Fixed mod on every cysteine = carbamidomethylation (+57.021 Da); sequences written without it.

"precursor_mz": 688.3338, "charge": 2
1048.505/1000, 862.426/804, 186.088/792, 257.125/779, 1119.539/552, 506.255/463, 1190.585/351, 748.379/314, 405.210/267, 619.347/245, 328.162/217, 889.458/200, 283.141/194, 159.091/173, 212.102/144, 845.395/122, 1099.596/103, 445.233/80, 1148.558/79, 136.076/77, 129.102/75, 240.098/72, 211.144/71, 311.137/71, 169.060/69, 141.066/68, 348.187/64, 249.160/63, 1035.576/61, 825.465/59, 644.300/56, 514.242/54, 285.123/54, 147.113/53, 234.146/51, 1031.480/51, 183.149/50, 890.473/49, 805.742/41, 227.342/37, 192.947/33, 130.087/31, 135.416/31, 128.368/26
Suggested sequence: ANAAWNELTGNSK (confidence 0.99)
PTMs: none
Theoretical neutral mass: 1374.6528 Da
Share of listed intensity explained: 82%
Bonds covered: 11 of 12
Order not fixed by the main ion series: A1-N2
Peak assignments: y1 = 147.113; y2 = 234.146; y3 = 348.187; y4 = 405.210; y5 = 506.255; y6 = 619.347; y7 = 748.379; y8 = 862.426; y9 = 1048.505; y10 = 1119.539; y11 = 1190.585; b2 = 186.088; b3 = 257.125; b4 = 328.162; b5 = 514.242; y1-18 = 129.102; y1-17 = 130.087; y8-17 = 845.395; y9-17 = 1031.480; y12-17^2 = 644.300; b2-17 = 169.060; b3-17 = 240.098; b4-17 = 311.137; imm W = 159.091

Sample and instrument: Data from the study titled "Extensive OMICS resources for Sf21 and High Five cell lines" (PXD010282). The study covers Spodoptera frugiperda and Trichoplusia ni. Protease: trypsin. Charge deconvolution was applied to those fragments whose charge was readable.